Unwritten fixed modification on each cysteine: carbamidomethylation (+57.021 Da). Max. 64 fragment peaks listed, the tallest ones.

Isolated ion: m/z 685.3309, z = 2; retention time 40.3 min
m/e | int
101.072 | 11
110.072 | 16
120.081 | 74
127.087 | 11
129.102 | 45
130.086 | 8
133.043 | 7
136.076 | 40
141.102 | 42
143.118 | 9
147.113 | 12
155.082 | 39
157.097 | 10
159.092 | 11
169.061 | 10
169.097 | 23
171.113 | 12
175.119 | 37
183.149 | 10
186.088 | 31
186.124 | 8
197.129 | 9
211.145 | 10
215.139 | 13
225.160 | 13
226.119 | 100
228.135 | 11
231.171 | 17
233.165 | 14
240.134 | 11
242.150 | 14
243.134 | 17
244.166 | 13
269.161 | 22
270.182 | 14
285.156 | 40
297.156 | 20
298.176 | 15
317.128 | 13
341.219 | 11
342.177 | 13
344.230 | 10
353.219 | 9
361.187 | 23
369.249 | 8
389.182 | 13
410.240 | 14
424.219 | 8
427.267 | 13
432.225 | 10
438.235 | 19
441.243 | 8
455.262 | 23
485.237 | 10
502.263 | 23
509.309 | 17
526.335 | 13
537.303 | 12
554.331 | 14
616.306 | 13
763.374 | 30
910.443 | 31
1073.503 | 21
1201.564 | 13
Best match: APGAYFFNPTER 0.99
Elemental formula: C64H88N16O18; Error: +0.7 ppm; Cleavages seen: 8 of 11; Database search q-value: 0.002; Cleavage: one end was not made by the enzyme; Order taken from the database: A1-P2, P9-E11
Annotated peaks:
175.119: y(1)
502.263: y(4)
616.306: y(5)
763.374: y(6)
910.443: y(7)
1073.503: y(8)
1201.564: y(10)
169.097: b(2)
226.119: b(3)
297.156: b(4)
485.237: y(4)-17
141.102: a(2)
269.161: a(4)
389.182: int(PGAY)
120.081: immonium F
136.076: immonium Y

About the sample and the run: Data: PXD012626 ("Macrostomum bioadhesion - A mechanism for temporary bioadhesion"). Sampled organism(s): Macrostomum lignano. Sample conditions: strain: DV1. Digestion enzyme: trypsin. The peptide ions were fragmented by HCD; the mass spectrometer was Q Exactive.